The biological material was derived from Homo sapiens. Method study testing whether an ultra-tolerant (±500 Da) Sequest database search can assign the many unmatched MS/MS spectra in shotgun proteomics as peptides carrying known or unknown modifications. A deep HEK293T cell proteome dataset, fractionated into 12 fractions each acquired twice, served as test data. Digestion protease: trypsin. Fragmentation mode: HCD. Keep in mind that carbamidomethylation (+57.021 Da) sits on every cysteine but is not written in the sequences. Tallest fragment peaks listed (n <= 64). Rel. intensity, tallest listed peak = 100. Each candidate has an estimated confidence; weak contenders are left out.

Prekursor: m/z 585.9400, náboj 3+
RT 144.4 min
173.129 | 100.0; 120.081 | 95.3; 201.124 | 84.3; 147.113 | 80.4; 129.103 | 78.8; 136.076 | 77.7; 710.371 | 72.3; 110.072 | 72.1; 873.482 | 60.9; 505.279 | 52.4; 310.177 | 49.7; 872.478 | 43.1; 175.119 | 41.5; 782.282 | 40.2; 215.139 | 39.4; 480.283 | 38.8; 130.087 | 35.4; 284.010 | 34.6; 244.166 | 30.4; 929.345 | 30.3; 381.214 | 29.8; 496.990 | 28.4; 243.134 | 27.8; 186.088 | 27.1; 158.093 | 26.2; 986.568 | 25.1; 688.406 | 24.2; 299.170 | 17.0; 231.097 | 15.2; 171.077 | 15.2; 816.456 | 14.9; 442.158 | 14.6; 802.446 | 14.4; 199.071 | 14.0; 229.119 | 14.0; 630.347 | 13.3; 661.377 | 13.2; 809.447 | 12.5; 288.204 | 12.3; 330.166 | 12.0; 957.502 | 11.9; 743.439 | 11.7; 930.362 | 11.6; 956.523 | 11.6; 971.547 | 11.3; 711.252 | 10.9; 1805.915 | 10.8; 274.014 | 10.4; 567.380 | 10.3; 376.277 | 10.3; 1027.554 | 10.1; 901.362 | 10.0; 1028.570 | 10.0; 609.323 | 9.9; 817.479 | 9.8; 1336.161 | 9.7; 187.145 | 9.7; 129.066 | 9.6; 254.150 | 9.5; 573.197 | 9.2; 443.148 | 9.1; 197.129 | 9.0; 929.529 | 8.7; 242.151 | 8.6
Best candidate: QSEDMHAFVTEVAYK via the M+1 peak (0.90)
Calculated mass: 1753.7981 Da
Backbone bonds with an ion: 9 of 14
Source protein: Dihydroxyacetone phosphate acyltransferase (GNPAT, O15228)
Position in protein: 358-372
Organism: Homo sapiens
Neutral mass: 1754.798 Da (M+1 peak)
Order not shown by the fragments: Q1-H6
Fragment assignments:
173.129 | 100.0 internal VT-CO; 120.081 | 95.3 imm(F); 201.124 | 84.3 internal VT; 147.113 | 80.4 y(1); 129.103 | 78.8 y(1)-H2O; 136.076 | 77.7 imm(Y); 710.371 | 72.3 y(6); 110.072 | 72.1 imm(H); 873.482 | 60.9 none; 505.279 | 52.4 y(9)-H2O++; 310.177 | 49.7 y(2); 872.478 | 43.1 none; 175.119 | 41.5 none; 782.282 | 40.2 b(7)-NH3; 215.139 | 39.4 none; 480.283 | 38.8 y(4); 130.087 | 35.4 y(1)-NH3; 284.010 | 34.6 none; 244.166 | 30.4 none; 929.345 | 30.3 b(8)-NH3; 381.214 | 29.8 y(3); 496.990 | 28.4 none; 243.134 | 27.8 none; 186.088 | 27.1 none; 158.093 | 26.2 none; 986.568 | 25.1 none; 688.406 | 24.2 none; 299.170 | 17.0 none; 231.097 | 15.2 internal TE; 171.077 | 15.2 none; 816.456 | 14.9 none; 442.158 | 14.6 b(4)-H2O; 802.446 | 14.4 none; 199.071 | 14.0 b(2)-NH3; 229.119 | 14.0 internal EV; 630.347 | 13.3 none; 661.377 | 13.2 none; 809.447 | 12.5 y(7); 288.204 | 12.3 none; 330.166 | 12.0 internal VTE; 957.502 | 11.9 none; 743.439 | 11.7 none; 930.362 | 11.6 none; 956.523 | 11.6 y(8); 971.547 | 11.3 none; 711.252 | 10.9 b(6)-NH3; 1805.915 | 10.8 none; 274.014 | 10.4 none; 567.380 | 10.3 none; 376.277 | 10.3 none; 1027.554 | 10.1 y(9); 901.362 | 10.0 none; 1028.570 | 10.0 none; 609.323 | 9.9 y(5); 817.479 | 9.8 none; 1336.161 | 9.7 none; 187.145 | 9.7 none; 129.066 | 9.6 none; 254.150 | 9.5 none; 573.197 | 9.2 b(5)-H2O; 443.148 | 9.1 b(4)-NH3; 197.129 | 9.0 none; 929.529 | 8.7 none; 242.151 | 8.6 none